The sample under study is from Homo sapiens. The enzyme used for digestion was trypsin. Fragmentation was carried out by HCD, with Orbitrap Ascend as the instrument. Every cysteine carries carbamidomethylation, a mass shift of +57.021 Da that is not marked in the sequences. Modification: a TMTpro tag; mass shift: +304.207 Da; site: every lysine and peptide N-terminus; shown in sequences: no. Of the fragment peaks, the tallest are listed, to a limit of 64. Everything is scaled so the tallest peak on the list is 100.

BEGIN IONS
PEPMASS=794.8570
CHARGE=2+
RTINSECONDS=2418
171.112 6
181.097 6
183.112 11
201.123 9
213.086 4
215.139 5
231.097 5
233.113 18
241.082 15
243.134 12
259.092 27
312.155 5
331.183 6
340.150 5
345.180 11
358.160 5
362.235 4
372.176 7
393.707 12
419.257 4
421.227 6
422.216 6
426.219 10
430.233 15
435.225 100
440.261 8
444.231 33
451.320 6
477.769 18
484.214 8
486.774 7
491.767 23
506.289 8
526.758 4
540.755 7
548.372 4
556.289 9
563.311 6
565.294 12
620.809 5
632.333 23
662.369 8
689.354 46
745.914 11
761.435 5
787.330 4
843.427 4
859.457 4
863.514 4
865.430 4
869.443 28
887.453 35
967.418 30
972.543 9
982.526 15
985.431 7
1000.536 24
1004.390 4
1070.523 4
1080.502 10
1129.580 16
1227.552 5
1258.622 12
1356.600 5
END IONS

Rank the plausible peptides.
GGSGS[+79.9663]GPTIEEVD (99%)

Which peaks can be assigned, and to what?
233.11: y2, 340.15: int EEV-H2O, 358.16: int EEV, 362.24: b1, 372.18: int IEE, 419.26: b2, 506.29: b3, 563.31: b4, 632.33: b5-H3PO4, 689.35: b6-H3PO4, 787.33: b6, 887.45: b8-H3PO4, 967.42: b8-H2O, 985.43: b8, 1000.54: b9-H3PO4, 1080.50: b9-H2O, 1129.58: b10-H3PO4, 1227.55: b10, 1258.62: b11-H3PO4, 1356.60: b11

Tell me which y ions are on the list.
y2.